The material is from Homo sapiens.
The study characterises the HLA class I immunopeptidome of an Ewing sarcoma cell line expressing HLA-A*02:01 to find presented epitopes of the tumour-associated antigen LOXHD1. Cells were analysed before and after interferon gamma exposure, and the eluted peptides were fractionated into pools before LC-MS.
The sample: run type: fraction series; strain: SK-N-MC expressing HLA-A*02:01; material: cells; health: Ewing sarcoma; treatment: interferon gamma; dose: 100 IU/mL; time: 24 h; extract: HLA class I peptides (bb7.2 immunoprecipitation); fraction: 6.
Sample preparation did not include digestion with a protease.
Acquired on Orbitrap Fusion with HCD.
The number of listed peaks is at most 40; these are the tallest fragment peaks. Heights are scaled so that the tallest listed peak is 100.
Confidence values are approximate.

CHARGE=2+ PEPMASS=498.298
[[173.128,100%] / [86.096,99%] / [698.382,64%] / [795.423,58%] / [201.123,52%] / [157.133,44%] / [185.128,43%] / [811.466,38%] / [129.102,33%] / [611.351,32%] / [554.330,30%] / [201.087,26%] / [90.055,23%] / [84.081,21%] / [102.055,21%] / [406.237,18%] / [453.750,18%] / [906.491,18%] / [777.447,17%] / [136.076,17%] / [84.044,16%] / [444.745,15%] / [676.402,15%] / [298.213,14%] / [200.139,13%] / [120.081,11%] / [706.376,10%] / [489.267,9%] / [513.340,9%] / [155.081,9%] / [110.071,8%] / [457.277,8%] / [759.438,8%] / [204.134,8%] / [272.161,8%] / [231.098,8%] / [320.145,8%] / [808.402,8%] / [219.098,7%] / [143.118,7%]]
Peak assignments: 204.134: y2 +GK | 457.277: y5 +PGV | 554.330: y6 +P | 611.351: y7 +G | 698.382: y8 +S | 811.466: y9 +L | 406.237: y9++ | 185.128: b2 +AL | 298.213: b3 +L | 129.102: y1-H2O | 157.133: a2 | 155.081: GP internal | 84.081: imm(K-NH3) | 86.096: imm(L/I)
Top candidate: ALLSGPPGVGK
Estimated probability: 0.99
Lower-ranked matches: none close
Explained intensity: 48% | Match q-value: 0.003 | Source protein: Replication factor C subunit 1 (RFC1, P35251) | Location: 647-657 | Observed mass: 994.581 Da | Residues whose order the peaks leave open: A1-L2, P7-V9, G10-K11
Probably co-isolated: SLAKIYTEA [z=2] - 90.055: y1 | 201.123: b2 | 219.098: y2 | 272.161: b3 | 320.145: y3 | 513.340: b5 | 676.402: b6 | 777.447: b7 | 795.423: y7 | 906.491: b8